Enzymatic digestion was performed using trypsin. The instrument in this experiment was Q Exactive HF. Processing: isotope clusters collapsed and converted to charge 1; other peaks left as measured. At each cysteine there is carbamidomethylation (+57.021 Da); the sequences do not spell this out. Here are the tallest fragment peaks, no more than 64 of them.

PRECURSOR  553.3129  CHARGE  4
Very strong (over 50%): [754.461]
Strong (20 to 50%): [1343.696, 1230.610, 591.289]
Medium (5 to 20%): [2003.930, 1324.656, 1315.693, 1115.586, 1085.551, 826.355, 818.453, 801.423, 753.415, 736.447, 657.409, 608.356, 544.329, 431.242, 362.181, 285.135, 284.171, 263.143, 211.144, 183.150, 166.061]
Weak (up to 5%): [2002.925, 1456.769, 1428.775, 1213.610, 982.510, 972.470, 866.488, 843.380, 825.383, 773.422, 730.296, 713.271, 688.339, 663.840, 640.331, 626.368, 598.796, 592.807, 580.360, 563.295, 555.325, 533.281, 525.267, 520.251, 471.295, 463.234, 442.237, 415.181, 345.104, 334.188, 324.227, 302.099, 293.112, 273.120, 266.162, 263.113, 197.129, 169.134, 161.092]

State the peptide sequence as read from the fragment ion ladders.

The 4+ precursor at m/z 553.3129 corresponds to a neutral mass of 2209.222 Da.

For the y series, read from the C-terminus and start from water plus a proton (19.018):
y2 284.171: +265.153 = perhaps H + K (order unknown)
y3 431.242: +147.071 = F
y4 544.329: +113.087 = L/I
y5 657.409: +113.080 = L/I
y6 754.461: +97.052 = P
End of the y ladder to MH+: 1455.77 = residues left unassigned

b-ion series, N-terminus onward, starting at 1.007 (a proton):
b1 166.061: +165.054 = H with the terminal +27.99
b2 263.113: +97.052 = P
b3 362.181: +99.068 = V
b4 463.234: +101.053 = T
b5 520.251: +57.017 = G
b6 591.289: +71.038 = A
b7 688.339: +97.050 = P
b8 801.423: +113.084 = L/I
b(n) 1115.586: +314.163 = perhaps K + W (order unknown)
b(n) 1230.610: +115.024 = D
b(n) 1343.696: +113.086 = L/I
b(n) 1456.769: +113.073 = L/I

The steps fix [Formyl]-HPVTGAPL<gap 314.163>DLLPLLF<gap 265.153>, where a mass stands for residues that they leave open. Leu and Ile weigh the same, so both are written L.

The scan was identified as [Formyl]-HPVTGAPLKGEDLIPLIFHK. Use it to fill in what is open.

314.163: KGE, 314.159 by calculation
265.153: HK, 265.154 by calculation
The whole peptide comes to 2209.226 Da, against 2209.222 measured.

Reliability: 90%
Identified fragments: 166.061: b(1), 169.134: int PV-CO, 183.150: int PL-CO, 197.129: int PV, 211.144: int PL, 263.113: b(2), 266.162: y(2)-H2O, 284.171: y(2), 285.135: int FH, 302.099: int GED, 324.227: int LIP, 334.188: a(3), 362.181: b(3), 415.181: int GEDL, 431.242: y(3), 463.234: b(4), 471.295: int PLIF, 520.251: b(5), 544.329: y(4), 563.295: a(6), 591.289: b(6), 608.356: int PLIFH, 640.331: int PLKGED, 657.409: y(5), 663.840: b(13)-NH3++, 688.339: b(7), 754.461: y(6), 801.423: b(8), 1115.586: b(11), 1230.610: b(12), 1315.693: a(13), 1343.696: b(13), 1428.775: a(14), 1456.769: b(14)